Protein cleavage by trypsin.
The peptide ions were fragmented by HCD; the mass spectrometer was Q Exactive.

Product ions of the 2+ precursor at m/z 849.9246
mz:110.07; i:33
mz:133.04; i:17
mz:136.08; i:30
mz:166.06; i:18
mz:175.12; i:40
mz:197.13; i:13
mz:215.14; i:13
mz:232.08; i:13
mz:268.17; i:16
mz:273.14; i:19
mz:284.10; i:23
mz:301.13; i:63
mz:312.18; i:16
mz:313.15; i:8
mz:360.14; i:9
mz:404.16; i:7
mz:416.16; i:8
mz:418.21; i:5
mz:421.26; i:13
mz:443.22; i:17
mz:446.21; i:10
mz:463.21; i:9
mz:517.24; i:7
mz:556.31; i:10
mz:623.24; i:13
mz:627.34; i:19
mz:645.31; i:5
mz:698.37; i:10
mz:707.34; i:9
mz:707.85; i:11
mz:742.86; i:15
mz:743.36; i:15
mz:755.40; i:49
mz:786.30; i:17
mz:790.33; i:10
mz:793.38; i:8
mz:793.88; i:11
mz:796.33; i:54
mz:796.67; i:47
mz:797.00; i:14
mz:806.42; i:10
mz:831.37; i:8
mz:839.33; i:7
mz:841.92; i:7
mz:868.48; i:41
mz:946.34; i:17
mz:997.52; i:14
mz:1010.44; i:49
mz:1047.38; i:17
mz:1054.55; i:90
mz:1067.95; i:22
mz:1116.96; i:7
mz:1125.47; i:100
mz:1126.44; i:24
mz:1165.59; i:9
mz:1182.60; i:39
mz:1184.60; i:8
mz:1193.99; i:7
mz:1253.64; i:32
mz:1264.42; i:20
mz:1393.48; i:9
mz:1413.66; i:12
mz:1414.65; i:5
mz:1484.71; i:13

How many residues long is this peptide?
Its length is 16 residues.

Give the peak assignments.
| m/z | ion |
|---|---|
| 110.07 | imm. H |
| 133.04 | imm. C(cam) |
| 175.12 | y1 |
| 197.13 | b2-18 |
| 215.14 | b2 |
| 232.08 | int. AC[Carbamidomethyl] |
| 268.17 | b3-18 |
| 312.18 | y2 |
| 360.14 | int. C[Carbamidomethyl]AQ |
| 404.16 | int. TAC[Carbamidomethyl]A |
| 418.21 | a4 |
| 443.22 | y3 |
| 446.21 | b4 |
| 517.24 | b5 |
| 556.31 | y4 |
| 627.34 | y5 |
| 645.31 | b6 |
| 698.37 | y6 |
| 707.34 | y13^2 |
| 707.85 | y13^2 M+1 |
| 742.86 | y14^2 |
| 743.36 | y14^2 M+1 |
| 755.40 | y7 |
| 793.38 | y15^2 |
| 793.88 | y15^2 M+1 |
| 831.37 | b8 |
| 868.48 | y8 |
| 997.52 | y9 |
| 1054.55 | y10 |
| 1165.59 | y11-17 |
| 1182.60 | y11 |
| 1253.64 | y12 |
| 1413.66 | y13 |
| 1484.71 | y14 |

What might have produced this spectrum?
ITAC[Carbamidomethyl]AQGELGAALMHR, 0.99
Probably co-isolated: YHDDFRPLLEGC[Carbamidomethyl]TC[Carbamidomethyl]YC[Carbamidomethyl]C[Carbamidomethyl]QR, charge 3, m/z 850.69; its peaks: b2 301.13, b3 416.16, y4 623.24, y6 946.34, y7 1047.38, y10 1393.48